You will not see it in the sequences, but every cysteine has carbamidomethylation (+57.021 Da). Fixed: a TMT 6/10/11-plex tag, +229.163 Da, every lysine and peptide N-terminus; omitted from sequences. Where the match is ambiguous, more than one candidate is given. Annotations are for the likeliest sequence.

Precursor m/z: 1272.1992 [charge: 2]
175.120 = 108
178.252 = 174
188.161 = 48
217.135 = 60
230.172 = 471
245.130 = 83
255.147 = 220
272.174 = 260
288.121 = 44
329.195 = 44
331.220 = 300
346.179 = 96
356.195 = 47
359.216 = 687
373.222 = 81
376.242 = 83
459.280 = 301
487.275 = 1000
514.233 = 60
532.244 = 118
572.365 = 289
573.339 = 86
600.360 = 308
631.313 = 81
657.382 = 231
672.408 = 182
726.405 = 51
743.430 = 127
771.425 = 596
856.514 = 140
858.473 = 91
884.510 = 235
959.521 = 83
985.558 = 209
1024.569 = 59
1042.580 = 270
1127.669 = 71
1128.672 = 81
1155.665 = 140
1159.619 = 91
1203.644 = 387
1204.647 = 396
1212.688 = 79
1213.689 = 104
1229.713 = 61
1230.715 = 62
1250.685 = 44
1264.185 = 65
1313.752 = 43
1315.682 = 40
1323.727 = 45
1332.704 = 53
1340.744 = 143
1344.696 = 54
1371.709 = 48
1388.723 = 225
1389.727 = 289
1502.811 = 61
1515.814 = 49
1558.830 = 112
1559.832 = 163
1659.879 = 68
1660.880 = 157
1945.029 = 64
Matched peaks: 175.120 y1; 272.174 y2; 373.222 y3; 573.339 y5; 672.408 y6; 858.473 y8; 959.521 y9; 1203.644 y11; 1388.723 y13; 1558.830 y15; 1659.879 y16; 359.216 b1; 487.275 b2; 600.360 b3; 657.382 b4; 771.425 b5; 884.510 b6; 985.558 b7; 1042.580 b8; 1155.665 b9; 1212.688 b10; 1340.744 b11; 255.147 y2-NH3; 356.195 y3-NH3; 1371.709 y13-NH3; 1024.569 b8-H2O; 1323.727 b11-NH3; 331.220 a1; 459.280 a2; 572.365 a3; 743.430 a5; 856.514 a6; 1127.669 a9; 217.135 int PF-CO; 245.130 int PF; 288.121 int TGE; 346.179 int PFT; 532.244 int PFTGE; 631.313 int PFTGEV; 230.172 tag ion; 1128.672 a9 isotope; 1204.647 y11 isotope; 1213.689 b10 isotope; 1389.727 y13 isotope; 1559.832 y15 isotope
Possible sequences:
* EQIGNLTGIGQPFTGEVSLTPR (confidence 99%)
Molecular formula: C109[13C]4H184N29[15N]O36 | Monoisotopic mass: 2542.3594 Da | Precursor mass error: +9.6 ppm | Cleavages seen: 18 of 21 | Taxon: Desulfitobacterium hafniense | Observed mass: 2542.384 Da

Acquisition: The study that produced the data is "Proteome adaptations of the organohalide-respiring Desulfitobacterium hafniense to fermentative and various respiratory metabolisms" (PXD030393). Origin (species): Desulfitobacterium hafniense DCB-2. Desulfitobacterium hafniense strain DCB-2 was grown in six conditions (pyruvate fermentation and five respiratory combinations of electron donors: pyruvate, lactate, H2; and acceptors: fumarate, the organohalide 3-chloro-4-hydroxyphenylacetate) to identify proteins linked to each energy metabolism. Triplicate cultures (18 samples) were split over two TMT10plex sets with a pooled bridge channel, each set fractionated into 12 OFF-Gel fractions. Recorded for this sample: strain: DCB-2; material: cells; extract: OFF-Gel peptide fraction; fraction: 02. Proteins were digested with trypsin. Instrument = Orbitrap Fusion Lumos; fragmentation = HCD.